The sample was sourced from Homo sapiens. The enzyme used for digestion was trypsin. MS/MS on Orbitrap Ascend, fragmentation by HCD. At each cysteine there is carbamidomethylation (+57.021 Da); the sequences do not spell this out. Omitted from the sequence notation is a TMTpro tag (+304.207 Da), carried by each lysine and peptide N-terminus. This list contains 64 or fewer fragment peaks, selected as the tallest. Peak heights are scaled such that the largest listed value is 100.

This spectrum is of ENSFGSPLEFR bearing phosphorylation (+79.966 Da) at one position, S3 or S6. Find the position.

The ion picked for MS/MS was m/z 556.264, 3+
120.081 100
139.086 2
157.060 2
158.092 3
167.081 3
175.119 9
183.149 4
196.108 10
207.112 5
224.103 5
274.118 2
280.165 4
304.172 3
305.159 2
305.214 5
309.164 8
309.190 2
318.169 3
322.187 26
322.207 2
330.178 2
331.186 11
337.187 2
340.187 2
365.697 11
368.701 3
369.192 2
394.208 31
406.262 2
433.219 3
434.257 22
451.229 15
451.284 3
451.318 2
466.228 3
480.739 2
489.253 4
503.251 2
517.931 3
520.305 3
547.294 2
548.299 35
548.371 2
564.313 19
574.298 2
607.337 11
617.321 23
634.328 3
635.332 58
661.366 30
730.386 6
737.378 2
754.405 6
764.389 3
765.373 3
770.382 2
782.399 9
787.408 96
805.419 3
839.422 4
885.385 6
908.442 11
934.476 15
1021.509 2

Evidence: b_3+ at 635.332, b_4+ at 782.399 and y_7+ at 885.385. Fits S6. Does not fit S3. Localized to S6: ENSFGS[Phospho]PLEFR.

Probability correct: 0.99
Ions assigned:
120.081	imm(F)
158.092	y_1-NH3+
175.119	y_1+
305.159	y_2-NH3+
305.214	cleaved tag
322.187	y_2+
331.186	y_5++
340.187	int(PLE)
365.697	y_6-H3PO4++
394.208	y_7-H3PO4++
406.262	a_1+
433.219	y_3-H2O+
434.257	b_1+
451.229	y_3+
520.305	a_2+
548.299	b_2+
564.313	y_4+
607.337	a_3+
617.321	b_3-H2O+
635.332	b_3+
661.366	y_5+
730.386	y_6-H3PO4+
754.405	a_4+
764.389	b_4-H2O+
765.373	b_4-NH3+
782.399	b_4+
787.408	y_7-H3PO4+
839.422	b_5+
885.385	y_7+
908.442	b_6-H3PO4+
934.476	y_8-H3PO4+
1021.509	y_9-H3PO4+